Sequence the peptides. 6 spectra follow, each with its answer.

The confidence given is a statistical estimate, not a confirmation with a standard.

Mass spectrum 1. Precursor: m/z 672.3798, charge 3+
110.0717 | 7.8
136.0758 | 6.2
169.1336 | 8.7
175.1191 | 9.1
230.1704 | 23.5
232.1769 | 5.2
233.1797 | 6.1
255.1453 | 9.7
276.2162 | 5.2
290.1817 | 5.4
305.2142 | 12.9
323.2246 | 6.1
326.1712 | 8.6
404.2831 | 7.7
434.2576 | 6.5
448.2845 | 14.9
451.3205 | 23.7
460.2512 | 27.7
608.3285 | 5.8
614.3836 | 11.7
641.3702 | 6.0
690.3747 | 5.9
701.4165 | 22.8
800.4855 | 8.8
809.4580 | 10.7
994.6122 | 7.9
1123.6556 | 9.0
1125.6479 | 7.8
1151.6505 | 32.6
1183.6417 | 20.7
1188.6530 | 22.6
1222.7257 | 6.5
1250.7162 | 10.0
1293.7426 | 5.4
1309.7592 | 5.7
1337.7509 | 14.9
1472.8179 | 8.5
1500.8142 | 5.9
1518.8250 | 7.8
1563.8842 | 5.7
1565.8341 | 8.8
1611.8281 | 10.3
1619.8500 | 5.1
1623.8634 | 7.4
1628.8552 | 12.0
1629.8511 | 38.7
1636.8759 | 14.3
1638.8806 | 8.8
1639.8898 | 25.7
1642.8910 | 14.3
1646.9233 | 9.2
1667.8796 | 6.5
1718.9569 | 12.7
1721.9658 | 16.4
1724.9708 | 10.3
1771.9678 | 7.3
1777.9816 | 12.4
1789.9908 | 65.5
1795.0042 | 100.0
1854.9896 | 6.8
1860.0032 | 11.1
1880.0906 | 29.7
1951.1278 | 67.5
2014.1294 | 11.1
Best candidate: (+304.21)-M(+15.99)NRPAPVEVSYK(+304.21) (fairly high)
Molecular formula: C77[13C]14H149N19[15N]4O25S
Error: +0.4 ppm
Bonds covered: 7 of 11
Protein's organism: Homo sapiens
Residues the ladder does not order: N2-R3, P4-A5, P6-E8
Annotation: 451.3205 (y1 +K(+304.21)), 614.3836 (y2 +Y), 701.4165 (y3 +S), 800.4855 (y4 +V), 1125.6479 (y7 +PVE), 1293.7426 (y9 +PA), 1563.8842 (y11 +NR), 608.3285 (b8 2+), 1151.6505 (b8-CH4SO), 1250.7162 (b9-CH4SO), 1337.7509 (b10-CH4SO), 1500.8142 (b11-CH4SO), 136.0758 (imm Y), 305.2142 (tag ion)

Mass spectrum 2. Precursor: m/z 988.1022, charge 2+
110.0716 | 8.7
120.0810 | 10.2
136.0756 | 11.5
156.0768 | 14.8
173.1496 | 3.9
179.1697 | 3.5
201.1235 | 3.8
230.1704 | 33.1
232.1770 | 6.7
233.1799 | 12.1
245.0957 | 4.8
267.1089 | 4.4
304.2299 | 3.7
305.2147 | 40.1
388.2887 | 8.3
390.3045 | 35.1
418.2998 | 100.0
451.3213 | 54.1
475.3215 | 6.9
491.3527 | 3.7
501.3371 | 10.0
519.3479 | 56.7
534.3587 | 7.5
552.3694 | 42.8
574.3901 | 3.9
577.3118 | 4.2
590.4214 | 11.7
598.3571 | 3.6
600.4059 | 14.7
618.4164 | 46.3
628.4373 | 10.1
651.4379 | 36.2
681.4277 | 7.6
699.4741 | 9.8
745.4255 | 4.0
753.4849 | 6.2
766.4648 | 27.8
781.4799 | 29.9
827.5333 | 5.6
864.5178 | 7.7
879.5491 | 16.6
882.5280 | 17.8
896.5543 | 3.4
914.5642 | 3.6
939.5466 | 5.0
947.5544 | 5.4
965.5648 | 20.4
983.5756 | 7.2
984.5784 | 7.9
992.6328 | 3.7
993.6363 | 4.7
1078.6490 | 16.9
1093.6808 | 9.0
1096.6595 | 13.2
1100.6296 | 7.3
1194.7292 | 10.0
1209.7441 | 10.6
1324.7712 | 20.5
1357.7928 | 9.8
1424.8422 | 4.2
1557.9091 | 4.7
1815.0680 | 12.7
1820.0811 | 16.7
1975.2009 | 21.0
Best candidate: (+304.21)-LTVYTTLIDVTK(+304.21) (high)
Molecular formula: C79[13C]14H157N15[15N]4O26
Error: +0.0 ppm
Bonds covered: 11 of 11
Protein's organism: Homo sapiens
Residues the ladder does not order: none
Annotation: 451.3213 (y1 +K(+304.21)), 552.3694 (y2 +T), 651.4379 (y3 +V), 766.4648 (y4 +D), 879.5491 (y5 +I), 992.6328 (y6 +L), 1093.6808 (y7 +T), 1194.7292 (y8 +T), 1357.7928 (y9 +Y), 1557.9091 (y11 +TV), 418.2998 (b1 +(+304.21)-L), 519.3479 (b2 +T), 618.4164 (b3 +V), 781.4799 (b4 +Y), 882.5280 (b5 +T), 983.5756 (b6 +T), 1096.6595 (b7 +L), 1209.7441 (b8 +I), 1324.7712 (b9 +D), 534.3587 (y2-H2O), 501.3371 (b2-H2O), 600.4059 (b3-H2O), 864.5178 (b5-H2O), 965.5648 (b6-H2O), 1078.6490 (b7-H2O), 390.3045 (a1), 491.3527 (a2), 590.4214 (a3), 753.4849 (a4), 1975.2009 (p), 201.1235 (internal TV), 136.0756 (imm Y), 305.2147 (tag ion), 984.5784 (b6 iso1)

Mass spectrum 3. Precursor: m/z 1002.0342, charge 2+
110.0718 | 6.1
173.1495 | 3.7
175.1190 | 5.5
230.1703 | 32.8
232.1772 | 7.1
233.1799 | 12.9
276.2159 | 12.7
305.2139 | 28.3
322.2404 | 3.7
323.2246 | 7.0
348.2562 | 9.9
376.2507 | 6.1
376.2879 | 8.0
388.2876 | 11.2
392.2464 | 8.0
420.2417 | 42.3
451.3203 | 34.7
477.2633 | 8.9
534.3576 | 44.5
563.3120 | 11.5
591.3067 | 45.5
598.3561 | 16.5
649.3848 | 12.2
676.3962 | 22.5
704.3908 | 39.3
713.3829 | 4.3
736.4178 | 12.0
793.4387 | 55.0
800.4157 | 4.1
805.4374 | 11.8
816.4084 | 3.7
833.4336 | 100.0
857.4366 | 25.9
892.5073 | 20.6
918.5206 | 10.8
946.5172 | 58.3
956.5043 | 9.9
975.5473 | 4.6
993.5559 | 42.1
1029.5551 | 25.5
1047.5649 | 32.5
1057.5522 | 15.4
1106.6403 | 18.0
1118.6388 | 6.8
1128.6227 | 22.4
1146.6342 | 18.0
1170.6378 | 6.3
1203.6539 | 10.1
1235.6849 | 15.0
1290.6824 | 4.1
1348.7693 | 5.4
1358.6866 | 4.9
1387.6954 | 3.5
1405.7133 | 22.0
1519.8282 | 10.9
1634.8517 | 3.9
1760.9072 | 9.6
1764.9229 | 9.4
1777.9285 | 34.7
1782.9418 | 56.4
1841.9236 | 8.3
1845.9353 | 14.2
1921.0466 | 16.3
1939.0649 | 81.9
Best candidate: (+304.21)-DGNIEITVGSDM(+15.99)K(+304.21) (high)
Molecular formula: C72[13C]14H145N17[15N]4O30S
Error: +0.0 ppm
Bonds covered: 12 of 12
Protein's organism: Homo sapiens
Residues the ladder does not order: none
Annotation: 451.3203 (y1 +K(+304.21)), 598.3561 (y2 +M(+15.99)), 713.3829 (y3 +D), 800.4157 (y4 +S), 857.4366 (y5 +G), 956.5043 (y6 +V), 1057.5522 (y7 +T), 1170.6378 (y8 +I), 420.2417 (b1 +(+304.21)-D), 477.2633 (b2 +G), 591.3067 (b3 +N), 704.3908 (b4 +I), 833.4336 (b5 +E), 946.5172 (b6 +I), 1047.5649 (b7 +T), 1146.6342 (b8 +V), 1203.6539 (b9 +G), 1290.6824 (b10 +S), 1405.7133 (b11 +D), 534.3576 (y2-CH4SO), 649.3848 (y3-CH4SO), 736.4178 (y4-CH4SO), 793.4387 (y5-CH4SO), 892.5073 (y6-CH4SO), 993.5559 (y7-CH4SO), 1106.6403 (y8-CH4SO), 1235.6849 (y9-CH4SO), 1348.7693 (y10-CH4SO), 1519.8282 (y12-CH4SO), 816.4084 (b5-NH3), 1029.5551 (b7-H2O), 1128.6227 (b8-H2O), 1387.6954 (b11-H2O), 392.2464 (a1), 563.3120 (a3), 676.3962 (a4), 805.4374 (a5), 918.5206 (a6), 1118.6388 (a8), 305.2139 (tag ion)

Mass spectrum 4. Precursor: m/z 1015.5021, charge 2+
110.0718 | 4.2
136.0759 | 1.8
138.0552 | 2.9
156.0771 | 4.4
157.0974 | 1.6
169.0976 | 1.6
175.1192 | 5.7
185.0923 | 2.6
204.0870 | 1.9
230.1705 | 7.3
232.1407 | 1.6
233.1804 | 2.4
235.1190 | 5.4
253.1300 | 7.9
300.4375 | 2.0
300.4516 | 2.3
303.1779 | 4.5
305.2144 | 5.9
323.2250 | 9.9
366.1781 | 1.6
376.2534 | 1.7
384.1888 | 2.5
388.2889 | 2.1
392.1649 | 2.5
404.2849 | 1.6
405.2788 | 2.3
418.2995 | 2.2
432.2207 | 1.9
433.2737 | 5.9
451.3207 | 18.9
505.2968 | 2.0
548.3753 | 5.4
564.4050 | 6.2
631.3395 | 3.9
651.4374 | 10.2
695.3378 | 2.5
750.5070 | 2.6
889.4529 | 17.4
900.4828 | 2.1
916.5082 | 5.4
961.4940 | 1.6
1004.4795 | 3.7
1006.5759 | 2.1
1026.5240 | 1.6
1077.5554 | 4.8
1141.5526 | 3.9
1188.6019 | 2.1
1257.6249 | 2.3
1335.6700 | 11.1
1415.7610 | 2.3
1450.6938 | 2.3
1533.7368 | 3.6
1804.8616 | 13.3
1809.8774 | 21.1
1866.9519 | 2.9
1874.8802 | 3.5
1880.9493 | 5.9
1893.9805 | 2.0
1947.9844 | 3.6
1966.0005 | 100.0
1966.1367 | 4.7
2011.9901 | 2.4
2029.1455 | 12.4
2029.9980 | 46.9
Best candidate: (+304.21)-QM(+15.99)DFAIDWTAVEAGR (high)
Molecular formula: C83[13C]7H137N21[15N]2O28S
Error: -0.2 ppm
Bonds covered: 10 of 14
Protein's organism: Homo sapiens
Residues the ladder does not order: A5-I6, W8-V11
Annotation: 175.1192 (y1 +R), 232.1407 (y2 +G), 303.1779 (y3 +A), 432.2207 (y4 +E), 889.4529 (y8), 1004.4795 (y9 +D), 1188.6019 (y11 +AI), 1335.6700 (y12 +F), 1450.6938 (y13 +D), 433.2737 (b1 +(+304.21)-Q), 695.3378 (b3 +M(+15.99)D), 1026.5240 (b6 +FAI), 1141.5526 (b7 +D), 1533.7368 (y14-CH4SO), 631.3395 (b3-CH4SO), 1077.5554 (b7-CH4SO), 405.2788 (a1), 2029.9980 (p), 305.2144 (tag ion)

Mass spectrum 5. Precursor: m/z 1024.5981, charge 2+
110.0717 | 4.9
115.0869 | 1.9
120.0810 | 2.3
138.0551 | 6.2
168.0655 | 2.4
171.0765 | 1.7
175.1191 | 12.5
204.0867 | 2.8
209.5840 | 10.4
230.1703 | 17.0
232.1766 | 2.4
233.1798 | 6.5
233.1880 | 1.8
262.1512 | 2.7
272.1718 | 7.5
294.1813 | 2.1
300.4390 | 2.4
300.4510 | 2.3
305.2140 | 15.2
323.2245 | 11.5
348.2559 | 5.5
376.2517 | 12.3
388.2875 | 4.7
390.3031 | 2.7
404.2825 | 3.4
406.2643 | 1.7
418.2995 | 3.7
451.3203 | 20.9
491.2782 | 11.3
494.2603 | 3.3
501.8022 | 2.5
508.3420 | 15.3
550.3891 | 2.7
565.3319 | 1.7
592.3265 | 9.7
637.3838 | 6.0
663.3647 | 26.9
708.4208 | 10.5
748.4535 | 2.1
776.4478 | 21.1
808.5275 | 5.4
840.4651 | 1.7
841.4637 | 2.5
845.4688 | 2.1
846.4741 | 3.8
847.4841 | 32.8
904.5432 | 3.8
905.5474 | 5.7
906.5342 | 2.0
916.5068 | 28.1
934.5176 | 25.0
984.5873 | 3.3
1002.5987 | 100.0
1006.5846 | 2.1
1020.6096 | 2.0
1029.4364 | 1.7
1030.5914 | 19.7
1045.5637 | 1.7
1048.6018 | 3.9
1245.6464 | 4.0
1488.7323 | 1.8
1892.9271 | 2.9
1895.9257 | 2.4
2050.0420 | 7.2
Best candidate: (+304.21)-ADTALASIPPVAEGK(+304.21) (high)
Molecular formula: C79[13C]14H156N18[15N]4O28
Error: +0.3 ppm
Bonds covered: 12 of 14
Protein's organism: Homo sapiens
Residues the ladder does not order: I8-P9, P10-V11
Annotation: 451.3203 (y1 +K(+304.21)), 508.3420 (y2 +G), 637.3838 (y3 +E), 708.4208 (y4 +A), 904.5432 (y6 +PV), 376.2517 (b1 +(+304.21)-A), 491.2782 (b2 +D), 592.3265 (b3 +T), 663.3647 (b4 +A), 776.4478 (b5 +L), 847.4841 (b6 +A), 934.5176 (b7 +S), 916.5068 (b7-H2O), 348.2559 (a1), 748.4535 (a5), 294.1813 (internal PPV), 494.2603 (internal PPVAE), 305.2140 (tag ion)

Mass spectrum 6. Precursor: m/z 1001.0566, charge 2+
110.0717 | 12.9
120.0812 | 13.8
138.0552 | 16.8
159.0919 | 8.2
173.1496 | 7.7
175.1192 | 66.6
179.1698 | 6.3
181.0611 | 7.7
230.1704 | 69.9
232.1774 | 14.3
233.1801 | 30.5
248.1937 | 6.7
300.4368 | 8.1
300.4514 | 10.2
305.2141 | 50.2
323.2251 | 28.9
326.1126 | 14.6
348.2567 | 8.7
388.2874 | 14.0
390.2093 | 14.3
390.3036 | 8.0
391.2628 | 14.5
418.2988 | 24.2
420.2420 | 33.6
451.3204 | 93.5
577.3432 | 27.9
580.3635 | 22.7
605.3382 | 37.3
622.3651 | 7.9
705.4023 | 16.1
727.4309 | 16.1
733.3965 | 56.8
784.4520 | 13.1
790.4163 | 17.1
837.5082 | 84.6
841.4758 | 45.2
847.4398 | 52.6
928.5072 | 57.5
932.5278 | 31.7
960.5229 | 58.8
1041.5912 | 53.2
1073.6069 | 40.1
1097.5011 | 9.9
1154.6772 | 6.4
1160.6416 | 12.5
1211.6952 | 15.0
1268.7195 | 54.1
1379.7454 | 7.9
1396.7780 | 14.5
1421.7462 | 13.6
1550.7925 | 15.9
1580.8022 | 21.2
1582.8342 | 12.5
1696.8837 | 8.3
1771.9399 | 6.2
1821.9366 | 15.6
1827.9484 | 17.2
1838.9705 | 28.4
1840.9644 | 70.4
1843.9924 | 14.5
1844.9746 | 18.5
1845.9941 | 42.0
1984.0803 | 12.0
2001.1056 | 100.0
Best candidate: (+304.21)-NWQGGILSGGFEK(+304.21) (high)
Molecular formula: C79[13C]14H143N19[15N]4O25
Error: +0.5 ppm
Bonds covered: 11 of 12
Protein's organism: Homo sapiens
Residues the ladder does not order: N1-W2
Annotation: 451.3204 (y1 +K(+304.21)), 580.3635 (y2 +E), 727.4309 (y3 +F), 784.4520 (y4 +G), 841.4758 (y5 +G), 928.5072 (y6 +S), 1041.5912 (y7 +L), 1154.6772 (y8 +I), 1211.6952 (y9 +G), 1268.7195 (y10 +G), 1396.7780 (y11 +Q), 605.3382 (b2 +(+304.21)-NW), 733.3965 (b3 +Q), 790.4163 (b4 +G), 847.4398 (b5 +G), 960.5229 (b6 +I), 1073.6069 (b7 +L), 1160.6416 (b8 +S), 1421.7462 (b11 +GGF), 1550.7925 (b12 +E), 1379.7454 (y11-NH3), 391.2628 (a1), 577.3432 (a2), 705.4023 (a3), 932.5278 (a6), 2001.1056 (p), 120.0812 (imm F), 159.0919 (imm W), 305.2141 (tag ion)

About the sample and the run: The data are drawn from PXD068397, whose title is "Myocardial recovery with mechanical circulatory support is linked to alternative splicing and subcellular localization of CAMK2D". The biological material was derived from Homo sapiens. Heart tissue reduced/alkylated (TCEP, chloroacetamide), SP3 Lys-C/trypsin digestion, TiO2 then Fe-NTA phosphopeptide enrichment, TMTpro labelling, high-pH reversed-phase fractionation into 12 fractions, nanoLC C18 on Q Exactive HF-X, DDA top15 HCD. Enzyme: trypsin. Instrument | Q Exactive HF-X. Fragment m/z values are singly charged equivalents where a charge could be assigned, and as recorded otherwise.